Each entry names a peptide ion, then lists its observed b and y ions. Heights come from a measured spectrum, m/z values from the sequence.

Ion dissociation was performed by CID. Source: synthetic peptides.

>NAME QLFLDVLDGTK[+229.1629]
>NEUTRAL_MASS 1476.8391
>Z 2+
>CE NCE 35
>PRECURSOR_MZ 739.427
|mz|Int. (%)|annotation|
|-----|-----|-----|
|976.551|8|y7|
|861.524|2|y6|
|762.456|22|y5|
|716.398|1|b6|
|649.372|17|y4|
|618.855|4|y9²⁺|
|545.321|3|y8²⁺|
|534.345|20|y3|
|488.779|1|y7²⁺|
|477.323|13|y2|
|376.276|100|y1|

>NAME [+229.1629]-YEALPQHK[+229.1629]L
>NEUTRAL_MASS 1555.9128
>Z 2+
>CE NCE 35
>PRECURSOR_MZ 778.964
|mz|Int. (%)|annotation|
|-----|-----|-----|
|1164.694|8|y8|
|1068.568|7|b7|
|1035.651|16|y7|
|964.614|13|y6|
|931.509|8|b6|
|851.530|100|y5|
|803.450|1|b5|
|754.477|2|y4|
|713.416|47|b8²⁺|
|706.397|75|b4|
|626.419|16|y3|
|593.313|46|b3|
|522.276|26|b2|
|489.360|15|y2|
|426.269|1|y5²⁺|
|393.234|8|b1|

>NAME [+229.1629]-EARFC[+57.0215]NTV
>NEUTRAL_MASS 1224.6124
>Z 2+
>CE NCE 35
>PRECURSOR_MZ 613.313
|mz|Int. (%)|annotation|
|-----|-----|-----|
|1108.541|2|b7|
|1007.493|11|b6|
|893.450|8|b5|
|867.414|94|y7|
|796.377|12|y6|
|733.419|10|b4|
|640.276|6|y5|
|586.351|27|b3|
|554.774|100|b7²⁺|
|504.250|50|b6²⁺|
|493.208|6|y4|
|447.229|33|b5²⁺|
|430.250|24|b2|
|367.213|14|b4²⁺|
|359.213|80|b1|
|333.177|2|y3|
|219.134|7|y2|

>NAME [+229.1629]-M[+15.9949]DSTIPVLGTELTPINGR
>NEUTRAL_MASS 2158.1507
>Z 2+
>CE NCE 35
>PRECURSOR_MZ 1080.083
|mz|Int. (%)|annotation|
|-----|-----|-----|
|1985.046|1|b17|
|1782.960|4|y17|
|1667.933|24|y16|
|1603.845|4|b13|
|1580.901|4|y15|
|1502.797|3|b12|
|1479.853|7|y14|
|1389.713|3|b11|
|1366.769|100|y13|
|1269.716|3|y12|
|1260.671|1|b10|
|1170.648|14|y11|
|1159.623|2|b9|
|1102.602|5|b8|
|1057.564|24|y10|
|1000.542|4|y9|
|989.518|8|b7|
|899.495|5|y8|
|891.983|2|y17²⁺|
|890.449|3|b6|
|793.396|26|b5|
|770.452|10|y7|
|683.888|2|y13²⁺|
|680.312|12|b4|
|657.368|8|y6|
|579.265|3|b3|
|556.320|15|y5|
|492.233|7|b2|
|377.206|2|b1|

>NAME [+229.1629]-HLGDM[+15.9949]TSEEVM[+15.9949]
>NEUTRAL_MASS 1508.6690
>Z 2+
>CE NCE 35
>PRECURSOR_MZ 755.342
|mz|Int. (%)|annotation|
|-----|-----|-----|
|1344.630|6|b10|
|1245.562|13|b9|
|1143.454|1|y10|
|1116.519|8|b8|
|1030.370|1|y9|
|987.477|3|b7|
|900.445|4|b6|
|858.322|1|y7|
|799.397|2|b5|
|711.287|2|y6|
|672.819|70|b10²⁺|
|652.362|6|b4|
|623.285|100|b9²⁺|
|610.239|1|y5|
|558.763|7|b8²⁺|
|537.335|2|b3|
|494.242|1|b7²⁺|
|480.313|2|b2|
|367.229|2|b1|
|265.122|4|y2|

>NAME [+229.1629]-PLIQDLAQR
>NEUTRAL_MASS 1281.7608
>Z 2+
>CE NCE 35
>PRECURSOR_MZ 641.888
|mz|Int. (%)|annotation|
|-----|-----|-----|
|1108.656|10|b8|
|980.598|12|b7|
|956.552|5|y8|
|909.561|10|b6|
|843.468|11|y7|
|796.477|100|b5|
|730.384|11|y6|
|681.450|7|b4|
|602.326|5|y5|
|553.391|16|b3|
|487.299|94|y4|
|440.307|14|b2|
|374.215|2|y3|
|303.178|1|y2|
|244.153|1|y4²⁺|

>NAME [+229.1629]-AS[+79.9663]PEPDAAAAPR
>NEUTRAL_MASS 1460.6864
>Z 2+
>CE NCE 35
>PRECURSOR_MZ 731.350
|mz|Int. (%)|annotation|
|-----|-----|-----|
|1287.582|8|b11|
|1190.529|8|b10|
|1119.492|3|b9|
|994.495|100|y10|
|977.418|4|b7|
|906.381|21|b6|
|897.442|2|y9|
|768.400|28|y8|
|694.301|28|b4|
|671.347|5|y7|
|581.250|3|y11²⁺|
|565.258|3|b3|
|556.320|36|y6|
|497.751|2|y10²⁺|
|485.283|5|y5|
|468.206|21|b2|
|414.246|2|y4|
|384.704|1|y8²⁺|
|343.209|4|y3|
|301.207|6|b1|
|272.172|5|y2|

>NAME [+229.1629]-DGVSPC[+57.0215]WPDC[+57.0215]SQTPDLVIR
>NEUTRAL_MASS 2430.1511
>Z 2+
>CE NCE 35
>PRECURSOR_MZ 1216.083
|mz|Int. (%)|annotation|
|-----|-----|-----|
|1931.810|43|b15|
|1930.879|18|y16|
|1843.847|40|y15|
|1746.794|3|y14|
|1719.730|11|b13|
|1618.683|8|b12|
|1586.763|15|y13|
|1490.624|3|b11|
|1403.592|8|b10|
|1400.684|88|y12|
|1303.631|7|y11|
|1243.562|71|b9|
|1188.604|100|y10|
|1128.535|3|b8|
|1031.482|50|b7|
|1028.573|11|y9|
|1015.477|1|y17²⁺|
|965.943|2|y16²⁺|
|941.541|10|y8|
|922.427|6|y15²⁺|
|845.402|27|b6|
|813.483|12|y7|
|712.435|23|y6|
|700.846|2|y12²⁺|
|685.372|2|b5|
|615.382|2|y5|
|588.319|55|b4|
|501.287|48|b3|
|500.355|54|y4|
|402.219|14|b2|
|387.271|2|y3|
|345.197|7|b1|

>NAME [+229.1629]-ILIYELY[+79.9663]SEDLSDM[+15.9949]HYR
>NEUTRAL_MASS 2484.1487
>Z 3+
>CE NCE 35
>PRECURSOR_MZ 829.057
|mz|Int. (%)|annotation|
|-----|-----|-----|
|1863.887|4|b13|
|1661.828|3|b11|
|1624.635|1|y12|
|1548.744|42|b10|
|1511.551|6|y11|
|1433.717|9|b9|
|1304.674|3|b8|
|1268.521|26|y10|
|1217.642|52|b7|
|1181.489|12|y9|
|1156.026|60|b16²⁺|
|1074.494|26|b15²⁺|
|1071.958|12|y16²⁺|
|1052.447|31|y8|
|1015.416|23|y15²⁺|
|974.612|90|b6|
|958.874|17|y14²⁺|
|937.420|25|y7|
|877.342|25|y13²⁺|
|861.528|100|b5|
|812.821|54|y12²⁺|
|756.279|26|y11²⁺|
|737.304|42|y5|
|732.486|71|b4|
|634.764|29|y10²⁺|
|622.277|46|y4|
|591.248|14|y9²⁺|
|569.422|56|b3|
|526.727|28|y8²⁺|
|475.241|26|y3|
|469.213|59|y7²⁺|
|456.338|35|b2|
|412.671|21|y6²⁺|
|369.155|3|y5²⁺|
|343.254|21|b1|
|338.182|22|y2|
|311.642|13|y4²⁺|

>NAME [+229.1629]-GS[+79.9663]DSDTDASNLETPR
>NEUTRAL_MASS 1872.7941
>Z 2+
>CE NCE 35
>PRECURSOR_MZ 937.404
|mz|Int. (%)|annotation|
|-----|-----|-----|
|1699.690|3|b14|
|1602.637|1|b13|
|1501.589|5|b12|
|1420.619|5|y13|
|1372.547|3|b11|
|1305.592|23|y12|
|1259.463|3|b10|
|1218.560|5|y11|
|1145.420|3|b9|
|1103.533|25|y10|
|1058.388|5|b8|
|1002.485|4|y9|
|987.351|18|b7|
|887.458|100|y8|
|872.324|13|b6|
|816.421|9|y7|
|794.312|5|y14²⁺|
|771.276|16|b5|
|729.389|10|y6|
|710.813|3|y13²⁺|
|656.249|3|b4|
|653.299|2|y12²⁺|
|615.346|6|y5|
|569.217|14|b3|
|502.262|4|y4|
|501.746|2|y9²⁺|
|454.190|2|b2|
|444.233|4|y8²⁺|
|373.219|6|y3|
|287.192|1|b1|
|272.172|2|y2|

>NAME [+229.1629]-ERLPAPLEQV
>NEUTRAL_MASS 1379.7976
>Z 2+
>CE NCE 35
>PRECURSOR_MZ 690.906
|mz|Int. (%)|annotation|
|-----|-----|-----|
|1135.667|16|b8|
|1022.599|5|y9|
|1006.625|9|b7|
|866.498|3|y8|
|796.488|27|b5|
|753.414|5|y7|
|725.451|1|b4|
|656.361|2|y6|
|632.367|100|b9²⁺|
|628.398|7|b3|
|585.324|18|y5|
|568.337|84|b8²⁺|
|515.314|7|b2|
|503.816|14|b7²⁺|
|447.274|8|b6²⁺|
|398.748|4|b5²⁺|
|359.213|3|b1|
|246.145|1|y2|

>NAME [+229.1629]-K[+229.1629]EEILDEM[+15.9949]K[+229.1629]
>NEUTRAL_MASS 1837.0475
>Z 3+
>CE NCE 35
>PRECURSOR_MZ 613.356
|mz|Int. (%)|annotation|
|-----|-----|-----|
|767.381|12|y4|
|658.379|18|b7²⁺|
|652.354|18|y3|
|593.858|100|b6²⁺|

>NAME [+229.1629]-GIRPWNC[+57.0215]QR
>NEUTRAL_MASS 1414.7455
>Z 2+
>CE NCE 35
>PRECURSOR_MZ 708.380
|mz|Int. (%)|annotation|
|-----|-----|-----|
|1241.641|44|b8|
|1113.583|6|b7|
|1016.484|2|y7|
|953.552|11|b6|
|860.383|100|y6|
|839.509|7|b5|
|763.330|2|y5|
|621.324|51|b8²⁺|
|577.251|7|y4|
|565.288|11|y8²⁺|
|557.295|19|b7²⁺|
|556.377|43|b3|
|508.746|5|y7²⁺|
|477.280|5|b6²⁺|
|463.208|8|y3|
|430.695|5|y6²⁺|
|420.258|1|b5²⁺|
|400.276|15|b2|
|382.169|1|y5²⁺|
|303.178|5|y2|
|289.129|2|y4²⁺|
|287.192|9|b1|

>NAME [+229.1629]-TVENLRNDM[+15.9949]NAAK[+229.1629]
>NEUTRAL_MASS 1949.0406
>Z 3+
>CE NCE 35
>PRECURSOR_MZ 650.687
|mz|Int. (%)|annotation|
|-----|-----|-----|
|779.428|30|y5|
|716.856|10|b10²⁺|
|696.367|10|y10²⁺|
|639.345|10|y9²⁺|
|632.393|30|y4|
|586.317|100|b8²⁺|
|559.329|10|b3|
|447.313|10|y2|
|376.276|10|y1|